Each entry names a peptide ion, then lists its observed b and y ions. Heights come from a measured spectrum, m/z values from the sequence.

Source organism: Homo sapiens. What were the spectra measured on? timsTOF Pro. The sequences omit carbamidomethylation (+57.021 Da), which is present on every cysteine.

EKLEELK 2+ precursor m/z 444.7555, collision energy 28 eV
258.145  20 [b2]
371.229  38 [b3]
389.239  17 [y3]
500.271  23 [b4]
518.282  29 [y4]
631.366  100 [y5]
759.461  18 [y6]

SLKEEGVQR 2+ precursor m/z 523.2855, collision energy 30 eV
402.246  63 [y3]
458.261  73 [b4]
459.267  100 [y4]
587.304  41 [b5]
588.310  55 [y5]
717.353  34 [y6]
845.448  75 [y7]

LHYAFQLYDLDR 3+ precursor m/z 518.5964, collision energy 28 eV
251.150  80 [b2]
403.230  65 [y3]
414.214  58 [b3]
485.251  43 [b4]
518.257  80 [y4]
632.319  38 [b5]
681.320  100 [y5]
760.378  62 [b6]
794.404  71 [y6]
873.462  59 [b7]